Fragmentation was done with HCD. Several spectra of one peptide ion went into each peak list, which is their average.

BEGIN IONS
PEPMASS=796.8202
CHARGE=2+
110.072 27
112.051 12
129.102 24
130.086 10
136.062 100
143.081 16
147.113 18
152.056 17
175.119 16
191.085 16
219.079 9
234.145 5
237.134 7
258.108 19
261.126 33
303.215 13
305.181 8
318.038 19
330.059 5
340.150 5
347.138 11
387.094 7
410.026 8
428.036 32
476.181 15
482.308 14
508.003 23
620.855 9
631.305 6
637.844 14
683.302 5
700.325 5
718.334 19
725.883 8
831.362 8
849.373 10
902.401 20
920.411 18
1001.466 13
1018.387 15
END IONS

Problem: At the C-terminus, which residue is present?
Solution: It is lysine (K).

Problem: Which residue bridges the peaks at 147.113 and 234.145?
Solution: The match is serine (S): gap 87.032, residue mass 87.032.

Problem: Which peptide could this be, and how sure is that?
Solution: SMQEVAMSS(+79.97)QEASK
Match confidence: probable
Could also be: SMQEVAMS(+79.97)SQEASK - outside chance

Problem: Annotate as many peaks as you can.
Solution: y1-H2O 129.102, y1-NH3 130.086, y1 147.113, a2 191.085, b2 219.079, y2 234.145, y3 305.181, b3 347.138, b4 476.181, y6-H3PO4 631.305, y7-H3PO4 718.334, y8-H3PO4 849.373, y9-H3PO4 920.411, y9 1018.387